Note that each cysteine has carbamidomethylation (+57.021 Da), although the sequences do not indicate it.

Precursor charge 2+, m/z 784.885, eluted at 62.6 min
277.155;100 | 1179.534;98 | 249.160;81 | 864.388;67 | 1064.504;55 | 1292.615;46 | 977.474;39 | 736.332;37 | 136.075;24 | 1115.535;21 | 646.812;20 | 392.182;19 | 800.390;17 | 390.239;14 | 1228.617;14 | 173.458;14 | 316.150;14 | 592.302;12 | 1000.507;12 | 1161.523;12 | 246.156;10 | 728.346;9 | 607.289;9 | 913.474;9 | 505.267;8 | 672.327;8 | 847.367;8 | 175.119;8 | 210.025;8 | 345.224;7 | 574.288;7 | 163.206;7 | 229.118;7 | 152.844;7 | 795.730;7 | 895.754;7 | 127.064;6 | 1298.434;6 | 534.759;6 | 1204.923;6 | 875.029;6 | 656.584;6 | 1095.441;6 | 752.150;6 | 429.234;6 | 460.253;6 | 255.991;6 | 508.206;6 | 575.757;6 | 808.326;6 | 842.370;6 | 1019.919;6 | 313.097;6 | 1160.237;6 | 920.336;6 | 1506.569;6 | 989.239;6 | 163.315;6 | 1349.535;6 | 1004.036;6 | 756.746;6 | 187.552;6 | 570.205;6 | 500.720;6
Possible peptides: {"LYIDSLQEM(ox)DVAR": 0.99}
Matched intensity: 80% | Bonds covered: 12 of 12 | Protein: ATP phosphoribosyltransferase regulatory subunit (hisZ, Q3ZXL5) | Neutral mass: 1567.755 Da
Labelled peaks: 175.119 = y1, 246.156 = y2, 345.224 = y3, 460.253 = y4, 607.289 = y5, 736.332 = y6, 864.388 = y7, 977.474 = y8, 1064.504 = y9, 1179.534 = y10, 1292.615 = y11, 646.812 = y11(2+), 728.346 = y12(2+), 277.155 = b2, 390.239 = b3, 505.267 = b4, 592.302 = b5, 672.327 = y6-CH4SO, 800.390 = y7-CH4SO, 847.367 = y7-NH3, 913.474 = y8-CH4SO, 1000.507 = y9-CH4SO, 1115.535 = y10-CH4SO, 1161.523 = y10-H2O, 1228.617 = y11-CH4SO, 574.288 = b5-H2O, 249.160 = a2, 229.118 = internal ID, 316.150 = internal IDS, 392.182 = internal YID, 429.234 = internal IDSL, 136.075 = Imm-Y

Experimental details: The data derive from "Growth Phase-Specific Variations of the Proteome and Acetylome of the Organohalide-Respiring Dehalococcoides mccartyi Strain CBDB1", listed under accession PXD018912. Source organism: Dehalococcoides mccartyi CBDB1. Sample details: strain: CBDB1; material: cells; medium: carbonate-buffered synthetic medium with acetate, hydrogen and 1,2,3-trichlorobenzene. Digested with trypsin.